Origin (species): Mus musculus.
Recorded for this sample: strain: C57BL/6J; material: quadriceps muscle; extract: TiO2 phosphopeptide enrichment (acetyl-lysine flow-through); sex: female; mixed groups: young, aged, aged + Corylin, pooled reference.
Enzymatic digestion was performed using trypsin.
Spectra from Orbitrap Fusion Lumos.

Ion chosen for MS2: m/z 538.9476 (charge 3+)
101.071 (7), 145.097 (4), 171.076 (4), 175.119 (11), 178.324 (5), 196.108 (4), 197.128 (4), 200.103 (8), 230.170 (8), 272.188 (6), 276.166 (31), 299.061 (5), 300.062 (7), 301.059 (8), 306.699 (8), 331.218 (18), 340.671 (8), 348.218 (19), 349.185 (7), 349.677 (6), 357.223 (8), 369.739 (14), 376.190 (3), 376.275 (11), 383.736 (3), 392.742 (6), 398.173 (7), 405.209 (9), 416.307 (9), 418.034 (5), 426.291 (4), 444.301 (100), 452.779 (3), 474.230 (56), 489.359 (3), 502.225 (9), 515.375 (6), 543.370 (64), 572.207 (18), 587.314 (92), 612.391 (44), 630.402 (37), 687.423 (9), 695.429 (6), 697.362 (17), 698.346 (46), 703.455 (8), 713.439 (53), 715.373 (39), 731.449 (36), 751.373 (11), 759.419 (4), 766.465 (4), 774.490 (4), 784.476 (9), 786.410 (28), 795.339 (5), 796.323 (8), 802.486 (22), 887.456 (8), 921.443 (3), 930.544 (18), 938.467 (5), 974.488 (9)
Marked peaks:
101.071 Imm-Q
175.119 y1
200.103 internal AQ
230.170 cleaved tag
276.166 y2
331.218 b1
398.173 y6-H2O++
405.209 y3
416.307 a2
426.291 b2-H2O
444.301 b2
474.230 y4-H3PO4
515.375 a3
543.370 b3
572.207 y4
587.314 y5-H3PO4
612.391 b4-H2O
630.402 b4
703.455 a5
713.439 b5-H2O
715.373 y6-H3PO4
731.449 b5
774.490 a6
784.476 b6-H2O
786.410 y7-H3PO4
795.339 y6-H2O
796.323 y6-NH3
802.486 b6
887.456 y8-H3PO4
930.544 b7
974.488 y9-H3PO4
Sequence: (+229.16)-TIVSTAQIS(+79.97)ETR
Confidence: 0.99
Explained intensity: 74%; Backbone bonds with an ion: 11 of 11; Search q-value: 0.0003; Protein match: Titin (Ttn, A2ASS6); Residues: 206-217; Taxon: Mus musculus; Measured neutral mass: 1613.821 Da; Residues the ladder does not order: none